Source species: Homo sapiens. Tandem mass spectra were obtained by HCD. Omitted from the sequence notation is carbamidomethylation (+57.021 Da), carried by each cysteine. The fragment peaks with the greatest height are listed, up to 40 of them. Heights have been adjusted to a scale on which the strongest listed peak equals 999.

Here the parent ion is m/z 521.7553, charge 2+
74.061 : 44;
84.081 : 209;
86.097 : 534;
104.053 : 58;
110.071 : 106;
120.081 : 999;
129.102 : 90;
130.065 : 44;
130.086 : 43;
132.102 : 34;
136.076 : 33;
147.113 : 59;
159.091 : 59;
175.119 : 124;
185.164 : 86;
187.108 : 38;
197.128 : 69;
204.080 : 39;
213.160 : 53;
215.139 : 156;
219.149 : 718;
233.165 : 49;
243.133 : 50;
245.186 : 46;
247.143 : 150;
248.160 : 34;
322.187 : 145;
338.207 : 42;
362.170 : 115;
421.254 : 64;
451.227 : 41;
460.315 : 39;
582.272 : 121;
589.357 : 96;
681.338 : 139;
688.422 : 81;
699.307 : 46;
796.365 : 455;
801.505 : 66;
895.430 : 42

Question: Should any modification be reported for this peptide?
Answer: No, there is none to report.

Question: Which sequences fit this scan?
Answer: FVDVMEFR
Certainty: 99%
Not ruled out: nothing close

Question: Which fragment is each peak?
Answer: {"104.053": "Imm-M", "120.081": "Imm-F", "175.119": "y1", "219.149": "a2", "247.143": "b2", "322.187": "y2", "362.170": "b3", "451.227": "y3", "582.272": "y4", "681.338": "y5", "796.365": "y6", "895.430": "y7"}